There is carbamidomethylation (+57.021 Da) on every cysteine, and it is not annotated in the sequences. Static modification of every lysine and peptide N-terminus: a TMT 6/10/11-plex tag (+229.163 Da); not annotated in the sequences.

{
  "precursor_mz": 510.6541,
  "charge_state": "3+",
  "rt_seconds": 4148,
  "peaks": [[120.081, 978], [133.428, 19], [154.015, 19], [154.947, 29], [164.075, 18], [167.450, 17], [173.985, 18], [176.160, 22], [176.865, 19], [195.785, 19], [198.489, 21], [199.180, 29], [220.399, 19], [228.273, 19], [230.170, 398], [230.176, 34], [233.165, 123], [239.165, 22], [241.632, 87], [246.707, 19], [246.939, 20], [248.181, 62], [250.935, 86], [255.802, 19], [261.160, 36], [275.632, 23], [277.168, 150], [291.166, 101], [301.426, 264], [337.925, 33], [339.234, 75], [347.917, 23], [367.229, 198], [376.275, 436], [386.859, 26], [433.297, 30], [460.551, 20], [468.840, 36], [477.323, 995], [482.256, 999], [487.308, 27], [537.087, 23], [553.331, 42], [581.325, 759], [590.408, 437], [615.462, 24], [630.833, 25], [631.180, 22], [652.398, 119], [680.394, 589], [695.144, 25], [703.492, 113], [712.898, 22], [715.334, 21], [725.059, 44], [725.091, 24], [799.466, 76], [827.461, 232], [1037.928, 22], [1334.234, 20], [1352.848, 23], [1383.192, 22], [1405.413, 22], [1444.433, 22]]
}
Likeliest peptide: HDVVFLITK
Probability correct: 0.99
PTMs: only the fixed ones
Theoretical neutral mass: 1528.9383 Da
Error: +1.4 ppm
Matched intensity: 82%
Cleavages seen: 8 of 8
Order not fixed by the main ion series: none
Fragment ions: 120.081 -> imm(F), 230.170 -> whole tag, 233.165 -> int FL-28, 239.165 -> y2(2+), 241.632 -> b2(2+), 261.160 -> int FL, 291.166 -> b3(2+), 339.234 -> a1, 367.229 -> b1, 376.275 -> y1, 477.323 -> y2, 482.256 -> b2, 553.331 -> a3, 581.325 -> b3, 590.408 -> y3, 652.398 -> a4, 680.394 -> b4, 703.492 -> y4, 799.466 -> a5, 827.461 -> b5

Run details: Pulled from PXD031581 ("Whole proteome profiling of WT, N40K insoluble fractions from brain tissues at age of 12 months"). The sample was taken from Mus musculus. Sample conditions: run type: fraction series; material: hippocampus; time: 12 months of age; extract: RIPA-insoluble fraction (8 M urea, 2% SDS); tmt mix: wild type and N40K transgenic; fraction: 34. Enzyme: trypsin. Fragmentation: HCD; instrument: Q Exactive HF.